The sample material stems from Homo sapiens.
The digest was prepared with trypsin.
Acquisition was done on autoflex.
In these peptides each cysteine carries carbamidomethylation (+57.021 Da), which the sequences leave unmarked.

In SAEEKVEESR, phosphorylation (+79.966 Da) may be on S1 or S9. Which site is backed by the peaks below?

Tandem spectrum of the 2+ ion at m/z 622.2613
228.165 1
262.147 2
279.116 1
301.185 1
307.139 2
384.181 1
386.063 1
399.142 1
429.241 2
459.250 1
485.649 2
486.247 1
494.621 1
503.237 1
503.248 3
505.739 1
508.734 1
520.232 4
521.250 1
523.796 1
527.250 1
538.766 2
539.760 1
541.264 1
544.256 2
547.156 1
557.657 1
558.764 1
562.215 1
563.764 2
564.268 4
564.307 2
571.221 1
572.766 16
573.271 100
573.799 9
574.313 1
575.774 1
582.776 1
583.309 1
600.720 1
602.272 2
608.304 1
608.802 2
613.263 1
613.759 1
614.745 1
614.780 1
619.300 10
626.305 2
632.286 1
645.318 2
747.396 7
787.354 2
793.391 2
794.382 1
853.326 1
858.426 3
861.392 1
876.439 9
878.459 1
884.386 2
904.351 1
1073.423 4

The site of modification is S1; the peptide is S(ph)AEEKVEESR. For y5 at 619.300, y6 at 747.396 and y7 at 876.439, S1 gives a match and placement on S9 gives none.

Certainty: 99%
Assignments:
262.147	y2
520.232	y4
619.300	y5
747.396	y6
876.439	y7
503.248	y8++
538.766	y9++
853.326	b7
602.272	y5-NH3
858.426	y7-H2O
399.142	b4-H3PO4
527.250	b5-H3PO4
626.305	b6-H3PO4
884.386	b8-H3PO4
573.271	parent-H3PO4++
613.263	parent-H2O++
613.759	parent-H2O++ M+1